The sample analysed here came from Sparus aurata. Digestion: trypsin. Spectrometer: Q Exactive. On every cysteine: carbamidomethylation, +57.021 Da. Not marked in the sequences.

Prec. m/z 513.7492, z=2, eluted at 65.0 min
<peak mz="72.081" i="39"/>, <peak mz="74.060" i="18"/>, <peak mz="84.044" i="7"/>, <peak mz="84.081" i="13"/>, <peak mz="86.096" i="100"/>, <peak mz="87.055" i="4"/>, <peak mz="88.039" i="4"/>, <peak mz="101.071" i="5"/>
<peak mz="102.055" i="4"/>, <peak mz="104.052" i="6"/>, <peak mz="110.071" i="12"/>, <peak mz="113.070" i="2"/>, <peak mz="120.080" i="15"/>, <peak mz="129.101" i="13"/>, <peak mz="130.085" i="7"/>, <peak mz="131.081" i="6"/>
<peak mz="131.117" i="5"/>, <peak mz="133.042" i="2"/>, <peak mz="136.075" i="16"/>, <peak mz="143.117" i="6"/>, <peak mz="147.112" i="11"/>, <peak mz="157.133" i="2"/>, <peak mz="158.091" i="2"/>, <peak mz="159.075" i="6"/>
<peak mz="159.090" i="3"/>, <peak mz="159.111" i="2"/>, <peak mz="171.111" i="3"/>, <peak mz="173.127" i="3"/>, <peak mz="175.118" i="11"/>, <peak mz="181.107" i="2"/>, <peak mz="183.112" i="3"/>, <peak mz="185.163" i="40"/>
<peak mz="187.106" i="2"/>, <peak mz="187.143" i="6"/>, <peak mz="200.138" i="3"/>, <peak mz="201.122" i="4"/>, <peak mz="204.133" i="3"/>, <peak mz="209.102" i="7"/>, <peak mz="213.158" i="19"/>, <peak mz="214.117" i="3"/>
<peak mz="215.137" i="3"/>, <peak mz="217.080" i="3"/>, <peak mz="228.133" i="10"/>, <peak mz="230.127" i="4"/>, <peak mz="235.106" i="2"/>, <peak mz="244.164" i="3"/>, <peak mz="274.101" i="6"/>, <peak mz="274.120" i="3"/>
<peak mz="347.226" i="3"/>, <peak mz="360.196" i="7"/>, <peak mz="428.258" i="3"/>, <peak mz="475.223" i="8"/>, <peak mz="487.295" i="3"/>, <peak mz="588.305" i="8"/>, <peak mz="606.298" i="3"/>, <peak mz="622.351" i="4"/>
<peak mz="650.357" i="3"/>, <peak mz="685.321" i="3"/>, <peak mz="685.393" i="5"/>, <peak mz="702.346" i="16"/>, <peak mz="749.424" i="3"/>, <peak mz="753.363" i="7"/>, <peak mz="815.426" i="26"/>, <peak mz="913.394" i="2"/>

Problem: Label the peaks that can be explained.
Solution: y1 147.112, y3 347.226, y5 622.351, b2 159.075, b3 274.101, y1-18 129.101, y1-17 130.085, a1 74.060, a2 131.081, immonium Q-17 84.044, immonium K-17 84.081, immonium L/I 86.096, immonium D 88.039, immonium Q 101.071, immonium M 104.052, immonium F 120.080

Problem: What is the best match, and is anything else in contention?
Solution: TGDMFQSLK
Chance of being right: 98%
Probable co-eluting peptide: LVLNIDNAR, charge 2, m/z 514.30; its peaks: y1 175.118, b2 213.158, y3 360.196, y4 475.223, y5 588.305, y6 702.346, y7 815.426